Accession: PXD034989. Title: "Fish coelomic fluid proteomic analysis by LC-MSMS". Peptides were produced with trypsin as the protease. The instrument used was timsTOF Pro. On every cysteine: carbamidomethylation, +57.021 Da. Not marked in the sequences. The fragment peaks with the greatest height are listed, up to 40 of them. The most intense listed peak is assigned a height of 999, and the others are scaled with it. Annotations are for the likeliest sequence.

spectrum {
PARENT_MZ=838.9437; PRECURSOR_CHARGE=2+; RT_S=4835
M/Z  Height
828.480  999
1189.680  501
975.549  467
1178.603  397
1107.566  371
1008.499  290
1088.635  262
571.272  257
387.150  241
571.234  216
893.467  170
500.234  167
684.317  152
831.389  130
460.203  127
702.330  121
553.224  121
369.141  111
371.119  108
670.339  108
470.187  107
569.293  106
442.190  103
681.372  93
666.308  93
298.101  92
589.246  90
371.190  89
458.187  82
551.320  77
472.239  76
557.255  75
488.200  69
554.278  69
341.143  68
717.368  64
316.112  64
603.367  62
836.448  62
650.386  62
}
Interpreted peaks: 828.48 -> y7 | 1189.68 -> y10 | 975.55 -> y8 | 1088.64 -> y9 | 571.23 -> b6-H2O | 684.32 -> b7-H2O | 831.39 -> b8-H2O | 460.20 -> a5 | 702.33 -> b7 | 371.12 -> b4-H2O | 470.19 -> b5-H2O | 569.29 -> int. PQLTE | 589.25 -> b6 | 472.24 -> int. QLTE | 488.20 -> b5 | 603.37 -> y5
Candidates, best first:
1. EGDSVTLFPQLTEIK, probable, 90%
Monoisotopic mass: 1675.8669 Da; Explained intensity: 52%; Backbone bonds with an ion: 5 of 14; Residues the ladder does not order: E1-V5, P9-Q10, L11-K15
Further peaks fit a co-eluting peptide: EADALAVDGGEVYIAGK/2 at m/z 839.42, with 316.11 -> b3 | 387.15 -> b4 | 500.23 -> b5 | 551.32 -> y5 | 571.27 -> b6 | 650.39 -> y6 | 670.34 -> b7 | 836.45 -> y8 | 893.47 -> y9 | 1008.50 -> y10 | 1107.57 -> y11 | 1178.60 -> y12